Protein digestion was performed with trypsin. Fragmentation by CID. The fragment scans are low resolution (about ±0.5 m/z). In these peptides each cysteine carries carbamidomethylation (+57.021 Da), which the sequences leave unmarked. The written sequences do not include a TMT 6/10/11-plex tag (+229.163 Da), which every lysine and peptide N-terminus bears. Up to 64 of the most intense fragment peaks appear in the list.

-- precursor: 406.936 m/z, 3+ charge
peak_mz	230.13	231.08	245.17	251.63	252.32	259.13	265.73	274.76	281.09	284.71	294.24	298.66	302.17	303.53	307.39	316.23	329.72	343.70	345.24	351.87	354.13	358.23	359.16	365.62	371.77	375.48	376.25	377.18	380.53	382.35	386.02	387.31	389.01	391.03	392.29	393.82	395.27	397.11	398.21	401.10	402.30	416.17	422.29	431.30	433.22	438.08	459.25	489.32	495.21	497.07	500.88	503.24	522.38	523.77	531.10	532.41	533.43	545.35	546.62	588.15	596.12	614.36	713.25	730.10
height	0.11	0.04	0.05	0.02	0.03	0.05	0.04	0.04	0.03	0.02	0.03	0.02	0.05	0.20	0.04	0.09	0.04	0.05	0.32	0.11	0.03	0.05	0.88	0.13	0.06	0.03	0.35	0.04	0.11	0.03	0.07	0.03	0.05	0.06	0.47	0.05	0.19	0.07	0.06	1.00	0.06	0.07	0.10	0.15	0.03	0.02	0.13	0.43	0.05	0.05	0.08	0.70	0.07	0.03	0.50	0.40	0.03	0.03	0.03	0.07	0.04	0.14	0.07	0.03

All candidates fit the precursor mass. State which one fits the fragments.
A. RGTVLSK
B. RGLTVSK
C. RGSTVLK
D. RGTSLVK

Choice C, RGSTVLK.

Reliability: very strong
Matched peaks:
  316.23 b4 2+
  345.24 y4 2+
  365.62 b5 2+
  376.25 y1
  377.18 y1 iso1
  401.10 precursor-H2O 3+
  422.29 b6 2+
  489.32 y2